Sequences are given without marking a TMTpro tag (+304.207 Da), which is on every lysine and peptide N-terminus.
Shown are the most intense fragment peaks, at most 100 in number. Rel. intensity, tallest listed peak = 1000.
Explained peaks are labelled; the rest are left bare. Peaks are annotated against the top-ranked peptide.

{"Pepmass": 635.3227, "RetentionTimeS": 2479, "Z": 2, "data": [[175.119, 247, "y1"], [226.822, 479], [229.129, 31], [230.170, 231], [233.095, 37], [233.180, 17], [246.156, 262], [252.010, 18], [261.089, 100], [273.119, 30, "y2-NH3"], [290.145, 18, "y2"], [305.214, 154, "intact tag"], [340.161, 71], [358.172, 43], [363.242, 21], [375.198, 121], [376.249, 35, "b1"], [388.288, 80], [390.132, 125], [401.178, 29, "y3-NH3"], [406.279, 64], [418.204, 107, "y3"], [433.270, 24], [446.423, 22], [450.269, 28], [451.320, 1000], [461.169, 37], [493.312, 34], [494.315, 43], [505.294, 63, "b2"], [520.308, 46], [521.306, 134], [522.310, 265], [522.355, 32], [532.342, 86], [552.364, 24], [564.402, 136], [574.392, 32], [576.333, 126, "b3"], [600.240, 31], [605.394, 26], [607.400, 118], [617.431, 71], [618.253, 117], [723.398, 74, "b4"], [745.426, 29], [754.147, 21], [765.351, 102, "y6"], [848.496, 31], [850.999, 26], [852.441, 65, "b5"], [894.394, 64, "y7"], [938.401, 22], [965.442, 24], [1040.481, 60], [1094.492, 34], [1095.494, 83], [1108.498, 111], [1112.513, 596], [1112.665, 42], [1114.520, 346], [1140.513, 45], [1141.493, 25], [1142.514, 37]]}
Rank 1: AQ[+0.9840]AFEQDR
Probability: 0.90
Chemical formula: C48[13C]7H85N13[15N]2O19; Theoretical neutral mass: 1268.6322 Da; Precursor mass error: -1.0 ppm; Bonds covered: 7 of 7; Precursor neutral mass: 1268.631 Da

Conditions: The peptides come from proteins digested with trypsin. The instrument used was Orbitrap Fusion Lumos.